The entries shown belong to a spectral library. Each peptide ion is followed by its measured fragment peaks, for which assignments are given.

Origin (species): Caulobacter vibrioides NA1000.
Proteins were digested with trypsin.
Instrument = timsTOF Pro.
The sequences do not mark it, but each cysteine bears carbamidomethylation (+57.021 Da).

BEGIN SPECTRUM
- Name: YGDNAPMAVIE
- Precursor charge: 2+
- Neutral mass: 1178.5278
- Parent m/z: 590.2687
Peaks
[238.118,75]
[261.142,486] <y2>
[300.136,141] <internal-APM>
[330.075,99]
[336.116,61] <b3>
[358.070,103]
[358.132,122] <internal-GDNA>
[371.210,99]
[374.218,42]
[375.145,96]
[399.203,333] <internal-PMAV>
[405.140,65]
[410.667,203]
[435.209,53]
[450.162,52] <b4>
[465.282,43]
[469.196,60]
[472.246,48]
[476.180,189]
[486.160,55]
[493.203,175] <a5>
[504.165,188] <b5-NH3>
[512.283,59]
[521.198,594] <b5>
[529.205,87]
[534.272,84]
[547.211,87]
[559.264,53]
[562.271,156]
[575.245,118]
[583.330,92]
[584.286,68]
[587.242,54]
[600.234,92] <b6-H2O>
[604.242,48]
[618.246,55] <b6>
[619.259,214]
[640.240,91]
[646.278,49]
[659.341,286] <y6>
[672.286,71]
[691.297,47]
[693.308,46]
[704.279,52]
[730.373,68] <y7>
[732.262,58] <b7-NH3>
[734.320,74]
[738.315,186]
[749.293,495] <b7>
[792.329,66] <a8>
[802.297,376]
[805.308,80]
[820.326,623] <b8>
[822.345,145]
[824.496,385]
[874.382,139]
[891.401,210] <a9>
[901.390,57] <b9-H2O>
[902.368,643] <b9-NH3>
[903.396,52]
[919.397,1000] <b9>
[937.444,386]
[992.561,57]
[1032.480,79] <b10>
END SPECTRUM
Confidence: firm